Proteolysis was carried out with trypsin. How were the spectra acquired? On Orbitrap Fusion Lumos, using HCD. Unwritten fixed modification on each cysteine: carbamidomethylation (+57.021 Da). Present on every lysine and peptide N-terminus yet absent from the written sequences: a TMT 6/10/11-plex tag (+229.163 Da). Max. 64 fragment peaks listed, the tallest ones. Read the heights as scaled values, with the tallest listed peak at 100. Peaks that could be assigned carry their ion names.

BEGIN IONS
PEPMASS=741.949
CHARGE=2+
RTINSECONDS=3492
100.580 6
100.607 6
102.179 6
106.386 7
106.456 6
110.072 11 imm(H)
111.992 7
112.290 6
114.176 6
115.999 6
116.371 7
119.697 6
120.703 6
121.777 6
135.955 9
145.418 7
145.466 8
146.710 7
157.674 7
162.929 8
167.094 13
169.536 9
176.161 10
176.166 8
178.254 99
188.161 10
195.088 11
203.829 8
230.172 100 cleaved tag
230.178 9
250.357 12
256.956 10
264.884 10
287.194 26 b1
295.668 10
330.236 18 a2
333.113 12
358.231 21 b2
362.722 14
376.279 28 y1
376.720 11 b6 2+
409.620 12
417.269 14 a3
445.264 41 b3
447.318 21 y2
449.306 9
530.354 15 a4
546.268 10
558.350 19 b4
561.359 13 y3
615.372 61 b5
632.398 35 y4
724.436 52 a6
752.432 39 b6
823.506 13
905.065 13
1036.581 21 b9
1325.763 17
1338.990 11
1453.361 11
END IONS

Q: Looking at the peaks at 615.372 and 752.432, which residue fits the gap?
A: A difference of 137.060 is observed; it matches histidine (H), residue mass 137.059.

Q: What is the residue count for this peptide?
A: 11 amino acid residues.

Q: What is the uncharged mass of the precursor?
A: 1481.883 Da, i.e. (m/z − 1.00728) × 2.

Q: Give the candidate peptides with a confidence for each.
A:
* GASLGHVANAK - 99%

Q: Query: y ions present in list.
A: y1, y2, y3 and y4.

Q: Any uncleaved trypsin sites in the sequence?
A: Zero missed sites.

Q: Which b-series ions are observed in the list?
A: b1, b2, b3, b4, b5, b6 and b9.